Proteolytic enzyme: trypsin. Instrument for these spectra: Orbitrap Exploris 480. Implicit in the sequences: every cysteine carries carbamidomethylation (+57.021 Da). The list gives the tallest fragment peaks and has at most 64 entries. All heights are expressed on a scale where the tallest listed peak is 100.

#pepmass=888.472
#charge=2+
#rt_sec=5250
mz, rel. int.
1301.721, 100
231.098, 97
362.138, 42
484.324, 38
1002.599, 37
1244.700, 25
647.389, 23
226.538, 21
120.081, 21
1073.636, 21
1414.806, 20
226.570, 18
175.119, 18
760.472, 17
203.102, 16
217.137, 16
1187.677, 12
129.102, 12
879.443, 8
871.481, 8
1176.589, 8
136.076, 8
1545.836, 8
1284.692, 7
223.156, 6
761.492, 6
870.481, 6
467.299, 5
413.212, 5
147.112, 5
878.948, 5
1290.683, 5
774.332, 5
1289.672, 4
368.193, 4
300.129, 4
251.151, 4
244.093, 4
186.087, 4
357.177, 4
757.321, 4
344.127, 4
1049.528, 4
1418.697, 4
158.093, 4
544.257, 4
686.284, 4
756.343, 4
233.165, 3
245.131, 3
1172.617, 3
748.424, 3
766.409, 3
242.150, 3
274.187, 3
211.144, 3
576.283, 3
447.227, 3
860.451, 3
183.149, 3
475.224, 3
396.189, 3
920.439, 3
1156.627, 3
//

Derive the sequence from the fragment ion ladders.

Given a precursor m/z of 888.472 and a charge of 2+, the neutral mass equals 1774.929 Da.

y-ion series, C-terminus onward, starting at 19.018 (water plus a proton):
y1 175.119: +156.101 = R
y2 274.187: +99.068 = V
y4 484.324: +210.137 = possibly L/I + P
y5 647.389: +163.065 = Y
y6 760.472: +113.083 = L/I
y8 1002.599: +242.127 = possibly E + L/I, or K + N
y9 1073.636: +71.037 = A
y10 1187.677: +114.041 = N
y11 1244.700: +57.023 = G
y12 1301.721: +57.021 = G
y13 1414.806: +113.085 = L/I
y14 1545.836: +131.030 = M
Gap between the last y ion and the whole peptide (MH+): 230.10 = possibly E + T, or M + V

b series, read from the N-terminus, beginning at a proton (1.007):
b2 231.098: +230.091 = possibly E + T, or M + V
b3 362.138: +131.040 = M
b4 475.224: +113.086 = L/I

Together the steps give [230.091 Da]MLGGNA[242.127 Da]LY[210.137 Da]VR, with each open stretch written as its mass. Mass does not tell L from I, so L stands for either.

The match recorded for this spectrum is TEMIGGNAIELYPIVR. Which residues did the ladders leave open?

230.091 = TE (calculated 230.090)
242.127 = IE (calculated 242.127)
210.137 = PI (calculated 210.137)
Calculated mass 1774.929 Da; observed 1774.929 Da.

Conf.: firm, 99%
Labelled peaks: y1 175.119; y2 274.187; y4 484.324; y5 647.389; y6 760.472; y8 1002.599; y9 1073.636; y10 1187.677; y11 1244.700; y12 1301.721; y13 1414.806; y14 1545.836; b2 231.098; b3 362.138; b4 475.224; y1-17 158.093; y4-17 467.299; y12-17 1284.692; b3-18 344.127; b7-17 686.284; b8-17 757.321; a2 203.102; a4 447.227; PI-28 internal 183.149; NA internal 186.087; PI internal 211.144; MI-28 internal 217.137; MI internal 245.131; GGNA internal 300.129; immonium Y 136.076